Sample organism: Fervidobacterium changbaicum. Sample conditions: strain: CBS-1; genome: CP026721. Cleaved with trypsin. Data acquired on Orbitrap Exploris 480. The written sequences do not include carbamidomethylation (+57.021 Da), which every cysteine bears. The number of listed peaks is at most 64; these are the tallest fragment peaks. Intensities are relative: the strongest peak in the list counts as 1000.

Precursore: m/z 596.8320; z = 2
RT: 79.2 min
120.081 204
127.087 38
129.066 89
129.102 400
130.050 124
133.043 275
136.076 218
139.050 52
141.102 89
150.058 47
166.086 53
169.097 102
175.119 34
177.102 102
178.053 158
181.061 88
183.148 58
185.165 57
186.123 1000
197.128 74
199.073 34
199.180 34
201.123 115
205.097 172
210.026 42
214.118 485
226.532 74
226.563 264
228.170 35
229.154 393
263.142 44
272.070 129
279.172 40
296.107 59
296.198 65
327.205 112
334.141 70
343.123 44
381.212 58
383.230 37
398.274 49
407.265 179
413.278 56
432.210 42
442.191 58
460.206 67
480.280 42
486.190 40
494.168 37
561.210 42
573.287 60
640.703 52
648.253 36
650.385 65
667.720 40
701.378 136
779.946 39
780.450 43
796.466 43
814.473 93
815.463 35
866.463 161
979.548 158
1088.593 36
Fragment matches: 120.081: imm. F | 166.086: y1 | 186.123: a2 | 214.118: b2 | 279.172: y2 | 327.205: b3 | 381.212: y7-18^2 | 398.274: internal GVKL | 407.265: y3 | 650.385: y6 | 866.463: y8 | 979.548: y9
Best hit: NVLSESGVKLF [near certain]
Calculated mass: 1191.6499 Da
Precursor mass error: -0.4 ppm
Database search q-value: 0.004
Protein: Cysteine--tRNA ligase (cysS, A0ABX5QPI2)
Position in protein: 450-460
Observed mass: 1191.649 Da